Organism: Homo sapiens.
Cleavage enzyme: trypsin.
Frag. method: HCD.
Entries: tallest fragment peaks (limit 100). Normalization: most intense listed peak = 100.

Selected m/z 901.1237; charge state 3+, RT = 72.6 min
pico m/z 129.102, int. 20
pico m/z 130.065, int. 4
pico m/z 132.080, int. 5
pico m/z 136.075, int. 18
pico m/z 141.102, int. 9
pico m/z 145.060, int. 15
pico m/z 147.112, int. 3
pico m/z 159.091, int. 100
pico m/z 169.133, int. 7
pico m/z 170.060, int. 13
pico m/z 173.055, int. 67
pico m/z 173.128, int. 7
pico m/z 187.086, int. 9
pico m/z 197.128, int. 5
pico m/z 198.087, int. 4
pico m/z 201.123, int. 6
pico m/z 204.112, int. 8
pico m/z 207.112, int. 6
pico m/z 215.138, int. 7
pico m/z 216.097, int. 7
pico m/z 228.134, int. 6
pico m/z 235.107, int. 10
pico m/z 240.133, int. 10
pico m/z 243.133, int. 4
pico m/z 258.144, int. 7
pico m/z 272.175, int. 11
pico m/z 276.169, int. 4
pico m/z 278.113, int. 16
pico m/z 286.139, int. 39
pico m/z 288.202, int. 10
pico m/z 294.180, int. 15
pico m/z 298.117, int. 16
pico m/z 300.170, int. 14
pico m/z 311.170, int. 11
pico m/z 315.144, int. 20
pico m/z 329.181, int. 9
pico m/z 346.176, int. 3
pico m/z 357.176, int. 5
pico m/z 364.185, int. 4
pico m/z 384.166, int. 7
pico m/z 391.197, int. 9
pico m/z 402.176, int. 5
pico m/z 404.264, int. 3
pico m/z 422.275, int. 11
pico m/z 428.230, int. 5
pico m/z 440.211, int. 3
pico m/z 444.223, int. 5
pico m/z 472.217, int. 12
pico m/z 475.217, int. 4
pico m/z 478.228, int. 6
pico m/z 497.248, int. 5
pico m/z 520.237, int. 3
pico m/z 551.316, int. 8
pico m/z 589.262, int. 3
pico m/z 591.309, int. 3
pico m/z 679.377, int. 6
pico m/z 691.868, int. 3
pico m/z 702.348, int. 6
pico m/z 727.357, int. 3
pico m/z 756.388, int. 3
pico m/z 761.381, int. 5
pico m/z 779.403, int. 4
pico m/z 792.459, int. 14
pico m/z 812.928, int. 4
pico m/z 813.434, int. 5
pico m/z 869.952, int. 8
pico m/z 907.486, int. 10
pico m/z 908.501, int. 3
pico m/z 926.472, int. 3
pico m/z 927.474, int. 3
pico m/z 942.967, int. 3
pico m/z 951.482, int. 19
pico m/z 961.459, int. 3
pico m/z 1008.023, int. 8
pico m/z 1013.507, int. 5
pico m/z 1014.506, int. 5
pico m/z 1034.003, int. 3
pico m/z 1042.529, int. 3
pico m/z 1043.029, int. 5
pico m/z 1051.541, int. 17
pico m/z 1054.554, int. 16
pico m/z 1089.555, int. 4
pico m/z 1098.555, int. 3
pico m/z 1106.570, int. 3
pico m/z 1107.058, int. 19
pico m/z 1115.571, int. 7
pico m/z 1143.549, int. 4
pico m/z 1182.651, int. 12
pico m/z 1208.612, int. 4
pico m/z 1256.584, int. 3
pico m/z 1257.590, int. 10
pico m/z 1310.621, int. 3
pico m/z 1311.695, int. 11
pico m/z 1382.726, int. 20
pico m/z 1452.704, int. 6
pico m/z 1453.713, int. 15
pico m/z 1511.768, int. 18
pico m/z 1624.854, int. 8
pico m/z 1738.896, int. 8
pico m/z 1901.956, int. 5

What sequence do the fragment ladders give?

The precursor sits at m/z 901.1237 with charge 3+, so the neutral mass is 2700.349 Da.

y series, read from the C-terminus, starting from water plus a proton (19.018):
y1 147.112: +128.094 = K
y2 294.180: +147.068 = F
y3 422.275: +128.095 = K
y4 551.316: +129.041 = E
y5 679.377: +128.061 = Q
y6 792.459: +113.082 = L/I
y7 907.486: +115.027 = D
y8 1054.554: +147.068 = F
y9 1182.651: +128.097 = K
y10 1311.695: +129.044 = E
y11 1382.726: +71.031 = A
y12 1511.768: +129.042 = E
y13 1624.854: +113.086 = L/I
y14 1738.896: +114.042 = N
y15 1901.956: +163.060 = Y
MH+ minus the last y ion: 799.40 = a gap of unknown composition

The b ions, taken from the N-terminus, build up from a proton (1.007):
b? 173.055: +172.048 = perhaps D + G (order unknown)
b? 286.139: +113.084 = L/I
b? 472.217: +186.078 = W

Between the cleavages of b 472.217 and y 1901.956, by the precursor mass: 328.19 = a gap of unknown composition

These singly charged ions give only part of the sequence: [gap 172.048]LW[gap 328.19]YNLEAEKFDLQEKFK. Mass does not tell L from I, so L stands for either.

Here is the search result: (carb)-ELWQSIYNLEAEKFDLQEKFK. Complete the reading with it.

Gap 172.048 -> (carb)-E (172.048)
Gap 328.19 -> QSI (328.175)
Whole peptide: calculated 2700.344 Da, measured 2700.349.

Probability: 0.99
Marked peaks: 129.102 (y1-18), 136.075 (imm(Y)), 145.060 (a1), 147.112 (y1), 159.091 (imm(W)), 173.055 (b1), 173.128 (int SI-28), 198.087 (int QS-18), 201.123 (int SI), 215.138 (int LE-28), 216.097 (int QS), 228.134 (int NL), 243.133 (int LE), 258.144 (a2), 272.175 (int LW-28), 276.169 (y2-18), 278.113 (int YN), 286.139 (b2), 294.180 (y2), 300.170 (int LW), 311.170 (int QSI-18), 315.144 (int WQ), 329.181 (int QSI), 346.176 (int SIY-18), 357.176 (int NLE), 364.185 (int SIY), 384.166 (int WQS-18), 391.197 (int IYN), 402.176 (int WQS), 404.264 (y3-18), 422.275 (y3), 428.230 (int LWQ), 444.223 (a3), 472.217 (b3), 478.228 (int SIYN), 520.237 (int YNLE), 551.316 (y4), 679.377 (y5), 691.868 (y11(2+)), 756.388 (y12(2+)), 792.459 (y6), 812.928 (y13(2+)), 813.434 (y13(2+) 13C), 869.952 (y14(2+)), 907.486 (y7), 942.967 (y15-17(2+)), 951.482 (y15(2+)), 1008.023 (y16(2+)), 1042.529 (y17-18(2+)), 1043.029 (y17-17(2+)), 1051.541 (y17(2+)), 1054.554 (y8), 1106.570 (y18-18(2+)), 1107.058 (y18-17(2+)), 1115.571 (y18(2+)), 1182.651 (y9), 1208.612 (y19(2+)), 1311.695 (y10), 1382.726 (y11), 1511.768 (y12), 1624.854 (y13), 1738.896 (y14), 1901.956 (y15)